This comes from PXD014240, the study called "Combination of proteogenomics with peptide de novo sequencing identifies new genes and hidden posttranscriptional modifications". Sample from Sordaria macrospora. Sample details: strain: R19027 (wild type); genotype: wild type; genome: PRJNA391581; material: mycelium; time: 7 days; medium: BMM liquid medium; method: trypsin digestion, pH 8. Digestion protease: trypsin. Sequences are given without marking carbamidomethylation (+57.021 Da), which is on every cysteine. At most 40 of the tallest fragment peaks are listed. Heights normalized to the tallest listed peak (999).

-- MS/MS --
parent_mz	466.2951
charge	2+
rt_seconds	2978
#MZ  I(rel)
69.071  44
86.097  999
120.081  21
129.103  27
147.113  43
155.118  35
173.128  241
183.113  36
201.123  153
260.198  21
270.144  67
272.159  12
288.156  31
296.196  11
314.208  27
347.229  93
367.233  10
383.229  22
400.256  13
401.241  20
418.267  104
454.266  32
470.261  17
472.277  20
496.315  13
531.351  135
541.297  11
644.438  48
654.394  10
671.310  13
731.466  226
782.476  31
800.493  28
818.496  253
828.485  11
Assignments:
- 147.11: y1 +K
- 260.20: y2 +L
- 347.23: y3 +S
- 418.27: y4 +A
- 531.35: y5 +L
- 644.44: y6 +L
- 731.47: y7 +S
- 818.50: y8 +S
- 201.12: b2 +IS
- 288.16: b3 +S
- 401.24: b4 +L
- 129.10: y1-H2O
- 400.26: y4-H2O
- 314.21: y6-NH3++
- 800.49: y8-H2O
- 183.11: b2-H2O
- 270.14: b3-H2O
- 383.23: b4-H2O
- 496.32: b5-H2O
- 173.13: a2
- 272.16: LAS internal
- 86.10: imm L/I
Candidates, best first:
1) ISSLLASLK - high
Formula: C42H78N10O13
Share of listed intensity explained: 91%
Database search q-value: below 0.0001
Species: Sordaria macrospora
Order not fixed by the main ion series: none